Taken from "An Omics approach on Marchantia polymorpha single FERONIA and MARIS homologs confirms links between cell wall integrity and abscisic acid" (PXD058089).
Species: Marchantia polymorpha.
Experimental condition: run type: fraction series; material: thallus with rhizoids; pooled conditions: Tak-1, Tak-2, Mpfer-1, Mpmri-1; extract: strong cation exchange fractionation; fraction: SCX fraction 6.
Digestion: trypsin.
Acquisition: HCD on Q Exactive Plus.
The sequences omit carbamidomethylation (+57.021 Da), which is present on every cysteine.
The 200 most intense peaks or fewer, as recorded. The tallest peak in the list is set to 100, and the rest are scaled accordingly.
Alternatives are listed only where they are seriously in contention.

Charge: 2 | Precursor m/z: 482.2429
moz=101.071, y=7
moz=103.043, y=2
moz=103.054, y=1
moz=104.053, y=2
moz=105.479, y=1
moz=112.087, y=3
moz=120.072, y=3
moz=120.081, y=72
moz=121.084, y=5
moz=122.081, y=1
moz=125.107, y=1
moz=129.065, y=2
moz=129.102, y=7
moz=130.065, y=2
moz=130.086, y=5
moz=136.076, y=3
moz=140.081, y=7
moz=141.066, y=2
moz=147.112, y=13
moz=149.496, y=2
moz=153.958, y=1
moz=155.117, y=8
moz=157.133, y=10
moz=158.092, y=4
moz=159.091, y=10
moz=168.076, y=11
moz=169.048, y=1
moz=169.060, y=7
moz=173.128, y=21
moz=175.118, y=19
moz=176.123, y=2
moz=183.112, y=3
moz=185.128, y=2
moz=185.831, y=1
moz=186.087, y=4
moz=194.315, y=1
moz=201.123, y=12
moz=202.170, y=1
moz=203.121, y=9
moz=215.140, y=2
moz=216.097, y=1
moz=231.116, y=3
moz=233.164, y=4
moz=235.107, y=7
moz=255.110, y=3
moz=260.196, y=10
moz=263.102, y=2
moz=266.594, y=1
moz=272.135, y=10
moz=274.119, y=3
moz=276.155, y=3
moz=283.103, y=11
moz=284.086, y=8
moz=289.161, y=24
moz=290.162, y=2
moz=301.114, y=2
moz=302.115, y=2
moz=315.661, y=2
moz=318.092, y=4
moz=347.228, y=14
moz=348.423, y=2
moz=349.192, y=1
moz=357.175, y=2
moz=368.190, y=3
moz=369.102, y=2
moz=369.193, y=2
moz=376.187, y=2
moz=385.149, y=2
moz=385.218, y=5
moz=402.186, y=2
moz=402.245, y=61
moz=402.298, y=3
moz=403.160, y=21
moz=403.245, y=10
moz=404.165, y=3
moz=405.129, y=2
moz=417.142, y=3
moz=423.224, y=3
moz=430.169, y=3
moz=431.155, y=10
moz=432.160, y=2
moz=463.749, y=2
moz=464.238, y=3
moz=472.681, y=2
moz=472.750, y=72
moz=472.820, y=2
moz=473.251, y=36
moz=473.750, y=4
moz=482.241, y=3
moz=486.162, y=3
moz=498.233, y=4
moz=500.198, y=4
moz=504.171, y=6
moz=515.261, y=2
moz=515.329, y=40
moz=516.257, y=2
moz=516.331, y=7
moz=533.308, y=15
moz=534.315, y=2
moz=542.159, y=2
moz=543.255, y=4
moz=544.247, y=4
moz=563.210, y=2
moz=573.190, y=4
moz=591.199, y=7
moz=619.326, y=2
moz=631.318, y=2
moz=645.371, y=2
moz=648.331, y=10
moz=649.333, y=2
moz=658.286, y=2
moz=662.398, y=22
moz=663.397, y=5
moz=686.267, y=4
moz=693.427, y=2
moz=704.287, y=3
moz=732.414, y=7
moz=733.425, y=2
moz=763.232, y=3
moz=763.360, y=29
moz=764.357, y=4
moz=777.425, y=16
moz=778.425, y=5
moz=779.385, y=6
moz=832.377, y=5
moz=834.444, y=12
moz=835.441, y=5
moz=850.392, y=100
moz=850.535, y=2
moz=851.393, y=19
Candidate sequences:
* ISDDWSIK (99%)
Mods: none; Intensity explained: 29%; Bonds covered: 7 of 7; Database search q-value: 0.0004; Source protein: Probable glucan 1,3-alpha-glucosidase (AXG93_2139s1020, A0A176WKH6); Species: Marchantia polymorpha
Ions assigned:
129.102,y1-H2O
130.086,y1-NH3
147.112,y1
159.091,immonium W
173.128,a2
183.112,b2-H2O
201.123,b2
260.196,y2
315.661,y5-H2O++
318.092,internal SDD
347.228,y3
417.142,internal DDW
482.241,precursor++
504.171,internal SDDW
533.308,y4
534.315,y4 isotope
648.331,y5
649.333,y5 isotope
704.287,b6
763.360,y6
764.357,y6 isotope
832.377,y7-H2O
850.392,y7
851.393,y7 isotope
Another precursor seems to contribute: QGDFLLNR (2+, m/z 481.76): y1 175.118, b2 186.087, y2 289.161, b3 301.114, y3 402.245, y4 515.329, y5 662.398, y6 777.425, y7 834.444